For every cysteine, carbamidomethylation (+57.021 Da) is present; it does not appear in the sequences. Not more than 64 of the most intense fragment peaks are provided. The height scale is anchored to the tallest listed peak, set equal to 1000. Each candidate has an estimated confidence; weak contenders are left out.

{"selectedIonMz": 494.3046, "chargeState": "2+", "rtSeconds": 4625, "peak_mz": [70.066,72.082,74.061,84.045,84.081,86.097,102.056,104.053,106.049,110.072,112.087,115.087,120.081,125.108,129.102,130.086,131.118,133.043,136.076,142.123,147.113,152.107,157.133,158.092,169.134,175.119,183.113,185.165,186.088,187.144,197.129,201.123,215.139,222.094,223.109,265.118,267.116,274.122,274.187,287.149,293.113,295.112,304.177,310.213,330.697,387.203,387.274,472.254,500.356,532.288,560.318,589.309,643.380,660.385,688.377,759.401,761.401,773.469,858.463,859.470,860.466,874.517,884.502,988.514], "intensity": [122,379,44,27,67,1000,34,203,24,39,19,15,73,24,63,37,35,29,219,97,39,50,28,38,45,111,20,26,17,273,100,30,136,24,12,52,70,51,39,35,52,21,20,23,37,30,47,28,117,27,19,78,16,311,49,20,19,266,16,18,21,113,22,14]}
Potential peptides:
#1 LTLCLLVR (almost certain)
Mods: only the fixed ones; Formula: C44H82N12O11S; Precursor error: -0.0 ppm; Share of listed intensity explained: 62%; Bonds covered: 7 of 7; Protein match: Phosphoserine phosphatase (serB, Q1DDC4); Location: 48-55; Precursor neutral mass: 986.595 Da; Stretches of unproven order: none
Peak annotations:
72.082	immonium V
74.061	immonium T
86.097	immonium L/I
112.087	immonium R-17
133.043	immonium C(cam)
158.092	y(1)-17
175.119	y(1)
187.144	a(2)
197.129	b(2)-18
215.139	b(2)
274.122	int. LC
274.187	y(2)
310.213	b(3)-18
330.697	y(5)^2+
387.203	int. LCL
387.274	y(3)
500.356	y(4)
660.385	y(5)
773.469	y(6)
874.517	y(7)
Probable co-eluting peptide: FRIDGVMYEVMRPPMK (4+), giving y(1) 147.113, b(2) 304.177, b(4) 532.288, b(5) 589.309, b(6) 688.377, y(6) 759.401, y(7) 858.463

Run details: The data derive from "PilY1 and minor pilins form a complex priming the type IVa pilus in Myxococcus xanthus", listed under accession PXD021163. Sample origin: Myxococcus xanthus DK 1622. The sample: strain: DK1622 derivative. Proteolysis was carried out with trypsin. The instrument in this experiment was Q Exactive.